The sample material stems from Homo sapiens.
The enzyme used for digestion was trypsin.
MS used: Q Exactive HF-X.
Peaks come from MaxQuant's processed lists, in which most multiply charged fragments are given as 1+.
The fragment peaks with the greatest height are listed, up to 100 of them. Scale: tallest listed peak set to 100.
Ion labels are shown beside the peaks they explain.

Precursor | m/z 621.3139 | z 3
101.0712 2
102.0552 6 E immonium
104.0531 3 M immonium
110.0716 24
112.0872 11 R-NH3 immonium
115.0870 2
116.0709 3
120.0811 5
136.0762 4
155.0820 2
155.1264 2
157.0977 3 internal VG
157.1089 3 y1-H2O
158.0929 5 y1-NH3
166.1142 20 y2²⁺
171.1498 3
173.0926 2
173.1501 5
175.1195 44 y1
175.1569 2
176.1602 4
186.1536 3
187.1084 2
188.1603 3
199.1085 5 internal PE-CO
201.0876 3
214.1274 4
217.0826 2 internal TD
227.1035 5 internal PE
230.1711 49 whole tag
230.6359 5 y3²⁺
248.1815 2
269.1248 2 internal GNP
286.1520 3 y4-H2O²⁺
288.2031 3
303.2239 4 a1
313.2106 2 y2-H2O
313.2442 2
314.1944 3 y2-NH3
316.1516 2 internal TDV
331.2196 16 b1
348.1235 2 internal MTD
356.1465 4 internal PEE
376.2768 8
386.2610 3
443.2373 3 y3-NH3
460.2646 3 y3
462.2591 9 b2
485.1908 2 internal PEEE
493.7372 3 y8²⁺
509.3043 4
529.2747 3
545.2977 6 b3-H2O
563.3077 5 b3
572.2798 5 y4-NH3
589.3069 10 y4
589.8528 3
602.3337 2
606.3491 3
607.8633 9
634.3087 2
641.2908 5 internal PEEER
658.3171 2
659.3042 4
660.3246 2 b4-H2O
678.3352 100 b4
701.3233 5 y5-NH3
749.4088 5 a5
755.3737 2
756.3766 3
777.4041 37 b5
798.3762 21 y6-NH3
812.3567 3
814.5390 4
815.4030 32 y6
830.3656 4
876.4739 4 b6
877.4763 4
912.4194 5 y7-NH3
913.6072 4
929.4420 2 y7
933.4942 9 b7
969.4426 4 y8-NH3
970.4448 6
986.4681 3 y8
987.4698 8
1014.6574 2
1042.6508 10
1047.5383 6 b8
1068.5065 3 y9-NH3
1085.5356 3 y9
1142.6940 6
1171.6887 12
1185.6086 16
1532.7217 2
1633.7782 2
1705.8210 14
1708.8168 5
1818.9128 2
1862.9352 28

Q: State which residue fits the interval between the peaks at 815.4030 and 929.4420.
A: Difference 114.0390, in line with asparagine (N) (residue mass 114.0429).

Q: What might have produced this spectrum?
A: [TMT6plex]-TMTDVVGNPEEERR (0.99)

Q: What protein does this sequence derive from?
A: SWI/SNF-related matrix-associated actin-dependent regulator of chromatin subfamily D member 1 (SMARCD1, Q96GM5), residues 465 to 478.

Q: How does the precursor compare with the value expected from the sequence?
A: We calculate m/z 621.3140, so the error is -0.2 ppm.